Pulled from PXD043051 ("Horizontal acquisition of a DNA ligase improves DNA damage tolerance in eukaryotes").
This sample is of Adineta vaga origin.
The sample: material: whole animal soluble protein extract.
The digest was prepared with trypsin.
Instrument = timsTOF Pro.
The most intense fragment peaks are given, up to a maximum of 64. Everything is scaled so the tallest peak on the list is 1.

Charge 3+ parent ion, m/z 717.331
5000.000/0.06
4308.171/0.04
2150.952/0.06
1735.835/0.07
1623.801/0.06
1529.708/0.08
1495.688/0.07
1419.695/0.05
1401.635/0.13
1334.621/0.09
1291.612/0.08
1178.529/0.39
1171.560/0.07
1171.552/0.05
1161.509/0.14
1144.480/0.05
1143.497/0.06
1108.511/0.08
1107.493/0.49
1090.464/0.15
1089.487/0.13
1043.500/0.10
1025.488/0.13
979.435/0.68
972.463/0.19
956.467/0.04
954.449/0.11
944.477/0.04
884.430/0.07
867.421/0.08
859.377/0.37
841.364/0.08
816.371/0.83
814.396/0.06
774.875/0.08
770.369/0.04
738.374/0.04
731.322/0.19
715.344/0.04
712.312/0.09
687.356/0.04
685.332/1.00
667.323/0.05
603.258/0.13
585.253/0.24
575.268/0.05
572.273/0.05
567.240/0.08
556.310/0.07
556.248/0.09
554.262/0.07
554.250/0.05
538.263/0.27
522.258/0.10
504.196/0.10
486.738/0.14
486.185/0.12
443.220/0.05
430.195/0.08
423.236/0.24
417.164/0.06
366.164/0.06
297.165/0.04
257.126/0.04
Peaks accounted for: 423.236 y3, 538.263 y4, 685.332 y5, 816.371 y6, 979.435 y7, 1107.493 y8, 554.250 y8(2+), 1178.529 y9, 1291.612 y10, 867.421 y14(2+), 417.164 b4, 504.196 b5, 603.258 b6, 731.322 b7, 859.377 b8, 972.463 b9, 1043.500 b10, 1171.560 b11, 1334.621 b12, 667.323 y5-18, 1089.487 y8-18, 1090.464 y8-17, 1161.509 y9-17, 1529.708 y12-18, 486.185 b5-18, 585.253 b6-18, 841.364 b8-18, 954.449 b9-18, 1025.488 b10-18, 575.268 a6, 257.126 int(QQ)
Sequences that fit:
* SAEESVQQLAQYMFDFTR | high
Calculated mass: 2148.9786 Da
Share of listed intensity explained: 76%
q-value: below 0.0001
Precursor neutral mass: 2148.971 Da
Residues whose order the peaks leave open: S1-E4, F16-R18